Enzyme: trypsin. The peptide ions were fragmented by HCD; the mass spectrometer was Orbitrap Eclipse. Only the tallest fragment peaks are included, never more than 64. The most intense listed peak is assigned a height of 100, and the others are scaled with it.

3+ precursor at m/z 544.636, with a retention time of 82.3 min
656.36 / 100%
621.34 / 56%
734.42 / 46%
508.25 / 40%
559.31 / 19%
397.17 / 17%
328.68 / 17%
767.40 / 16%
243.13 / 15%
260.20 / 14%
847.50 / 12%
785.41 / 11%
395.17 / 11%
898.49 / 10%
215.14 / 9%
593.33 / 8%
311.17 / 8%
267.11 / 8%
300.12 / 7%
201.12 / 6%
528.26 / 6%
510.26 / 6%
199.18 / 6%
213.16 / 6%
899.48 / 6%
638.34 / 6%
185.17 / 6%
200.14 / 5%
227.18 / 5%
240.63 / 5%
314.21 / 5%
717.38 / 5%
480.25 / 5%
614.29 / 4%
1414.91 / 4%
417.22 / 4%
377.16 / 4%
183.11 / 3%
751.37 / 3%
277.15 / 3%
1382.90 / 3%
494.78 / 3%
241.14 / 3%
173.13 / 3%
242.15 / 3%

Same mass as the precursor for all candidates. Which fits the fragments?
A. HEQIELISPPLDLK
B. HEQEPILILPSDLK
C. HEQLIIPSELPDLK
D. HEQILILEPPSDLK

(D)
The b and y ions that match come to 4 for A, 4 for B, 8 for C and 13 for D.

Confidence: near certain
What each peak is: 199.18 = internal IL-28 | 215.14 = internal LE-28 | 227.18 = internal IL | 242.15 = internal QI | 243.13 = internal LE | 260.20 = y2 | 267.11 = b2 | 300.12 = internal PSD | 311.17 = b5^2 | 328.68 = y6^2 | 377.16 = b3-18 | 395.17 = b3 | 397.17 = internal PPSD | 508.25 = b4 | 510.26 = internal PPSDL | 559.31 = y5 | 621.34 = b5 | 638.34 = y6-18 | 656.36 = y6 | 734.42 = b6 | 767.40 = y7-18 | 785.41 = y7 | 847.50 = b7 | 898.49 = y8